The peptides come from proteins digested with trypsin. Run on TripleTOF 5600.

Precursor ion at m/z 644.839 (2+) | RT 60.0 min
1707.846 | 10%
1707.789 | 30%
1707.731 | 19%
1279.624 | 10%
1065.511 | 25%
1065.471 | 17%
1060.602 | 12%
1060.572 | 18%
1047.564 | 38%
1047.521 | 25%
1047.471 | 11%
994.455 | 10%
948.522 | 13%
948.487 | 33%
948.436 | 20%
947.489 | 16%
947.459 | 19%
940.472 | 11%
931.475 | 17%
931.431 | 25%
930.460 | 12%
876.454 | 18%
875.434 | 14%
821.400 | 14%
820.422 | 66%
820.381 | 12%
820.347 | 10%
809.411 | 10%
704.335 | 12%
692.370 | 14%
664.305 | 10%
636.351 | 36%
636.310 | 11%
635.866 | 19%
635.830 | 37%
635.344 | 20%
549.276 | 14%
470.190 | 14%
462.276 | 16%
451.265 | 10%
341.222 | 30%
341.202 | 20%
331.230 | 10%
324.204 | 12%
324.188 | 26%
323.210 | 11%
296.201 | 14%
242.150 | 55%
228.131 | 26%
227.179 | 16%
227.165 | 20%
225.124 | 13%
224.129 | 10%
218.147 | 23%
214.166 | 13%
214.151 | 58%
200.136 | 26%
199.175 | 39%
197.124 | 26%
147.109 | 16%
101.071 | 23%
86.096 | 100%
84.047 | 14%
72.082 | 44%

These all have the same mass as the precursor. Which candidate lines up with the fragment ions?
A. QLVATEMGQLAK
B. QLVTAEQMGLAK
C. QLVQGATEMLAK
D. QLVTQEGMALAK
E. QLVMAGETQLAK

C - QLVQGATEMLAK.

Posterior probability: 99%
Assignments: 72.08 immonium V, 84.05 immonium E-H2O, 86.10 immonium L/I, 101.07 a1, 147.11 y1, 200.14 y2-H2O, 214.15 a2, 218.15 y2, 225.12 b2-NH3, 228.13 int(VQ), 242.15 b2, 323.21 b3-H2O, 324.19 b3-NH3, 331.23 y3, 341.22 b3, 451.27 b4-H2O, 462.28 y4, 635.83 precursor-H2O++, 636.35 precursor-NH3++, 692.37 y6, 809.41 b8-H2O, 820.42 y8, 930.46 y9-H2O, 931.48 y9-NH3, 940.47 b9-H2O, 948.49 y9, 1047.56 y10
Probably co-isolated: ILADNGATIADSKDWSTR [z=3] - 227.18 b2, 549.28 y4, 664.31 y5, 994.46 y8, 1065.51 y9, 1279.62 y11, 1707.79 y16